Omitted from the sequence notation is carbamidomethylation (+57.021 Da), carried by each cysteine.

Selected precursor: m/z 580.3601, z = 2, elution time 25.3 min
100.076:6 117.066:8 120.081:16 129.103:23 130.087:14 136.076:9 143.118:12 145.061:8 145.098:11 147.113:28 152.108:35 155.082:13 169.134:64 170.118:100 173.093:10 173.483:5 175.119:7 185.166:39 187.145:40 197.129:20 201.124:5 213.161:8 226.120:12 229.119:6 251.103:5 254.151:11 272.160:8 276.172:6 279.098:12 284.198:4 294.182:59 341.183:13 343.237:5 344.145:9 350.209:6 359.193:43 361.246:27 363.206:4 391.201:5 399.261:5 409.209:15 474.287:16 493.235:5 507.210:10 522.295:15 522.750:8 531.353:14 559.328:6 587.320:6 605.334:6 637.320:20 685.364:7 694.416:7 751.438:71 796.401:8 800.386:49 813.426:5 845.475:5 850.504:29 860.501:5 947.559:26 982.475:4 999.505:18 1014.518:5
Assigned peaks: 147.113 = y1, 361.246 = y2, 531.353 = y4, 694.416 = y5, 751.438 = y6, 850.504 = y7, 947.559 = y8, 474.287 = y8 2+, 213.161 = b2, 129.103 = y1-H2O, 130.087 = y1-NH3, 343.237 = y2-H2O, 185.166 = a2, 254.151 = internal PVG, 391.201 = internal GYGI, 587.320 = internal PVGYGI, 136.076 = Y immonium
Proposed peptide: LVPVGYGIK[hydroxyisobutyryl]K, 90%
Modified residues: hydroxyisobutyrylation on K9
Intensity explained: 31%
Cleavages seen: 7 of 9
Residues the ladder does not order: L1-V2, G7-I8

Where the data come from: Sampled organism(s): Mus musculus. The proteins had been digested by trypsin. Spectra were recorded on Q Exactive Plus using HCD fragmentation.